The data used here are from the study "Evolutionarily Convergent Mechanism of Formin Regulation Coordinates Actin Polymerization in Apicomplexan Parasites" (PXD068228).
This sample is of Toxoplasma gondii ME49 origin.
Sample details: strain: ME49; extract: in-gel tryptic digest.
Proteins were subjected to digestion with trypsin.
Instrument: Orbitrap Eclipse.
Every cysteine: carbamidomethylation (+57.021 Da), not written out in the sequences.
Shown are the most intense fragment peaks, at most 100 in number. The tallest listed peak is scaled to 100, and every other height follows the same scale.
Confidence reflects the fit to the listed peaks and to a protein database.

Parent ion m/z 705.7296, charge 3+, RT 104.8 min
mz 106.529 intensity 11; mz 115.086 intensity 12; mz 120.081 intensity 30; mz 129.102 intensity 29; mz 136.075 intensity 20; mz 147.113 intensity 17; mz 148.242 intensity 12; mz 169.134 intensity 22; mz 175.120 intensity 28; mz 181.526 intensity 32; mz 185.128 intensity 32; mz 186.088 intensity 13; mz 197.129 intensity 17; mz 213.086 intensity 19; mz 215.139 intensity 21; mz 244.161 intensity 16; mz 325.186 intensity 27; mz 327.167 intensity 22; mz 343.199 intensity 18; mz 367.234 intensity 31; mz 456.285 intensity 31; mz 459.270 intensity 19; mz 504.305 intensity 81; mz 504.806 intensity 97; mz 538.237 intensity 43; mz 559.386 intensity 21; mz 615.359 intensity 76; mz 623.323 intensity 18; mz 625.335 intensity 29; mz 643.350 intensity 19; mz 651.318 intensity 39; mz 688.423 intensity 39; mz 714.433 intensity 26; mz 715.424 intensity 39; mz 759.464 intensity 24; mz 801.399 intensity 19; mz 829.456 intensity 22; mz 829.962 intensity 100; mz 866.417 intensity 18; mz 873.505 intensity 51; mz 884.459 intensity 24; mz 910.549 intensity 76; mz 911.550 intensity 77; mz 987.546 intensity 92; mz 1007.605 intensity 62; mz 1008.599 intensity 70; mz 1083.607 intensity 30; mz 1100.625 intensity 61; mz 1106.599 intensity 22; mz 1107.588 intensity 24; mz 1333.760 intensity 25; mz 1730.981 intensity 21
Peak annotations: 147.11: y1 | 559.39: y5 | 688.42: y6 | 759.46: y7 | 873.51: y8 | 987.55: y9 | 1100.63: y10 | 643.35: b8 | 801.40: b10 | 129.10: y1-H2O | 1083.61: y10-NH3 | 327.17: b4-H2O | 625.34: b8-H2O | 884.46: b11-H2O | 115.09: a2 | 186.09: int(GGA) | 343.20: int(AISA)
Top hit: AATTGGAISATILNNAESVILK, 0.90
Molecular formula: C91H159N25O32
Precursor mass error: +4.1 ppm
Explained intensity: 29%
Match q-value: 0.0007
From protein: FACT complex subunit (FACT140, A0A125YHC4)
Protein's organism: Toxoplasma gondii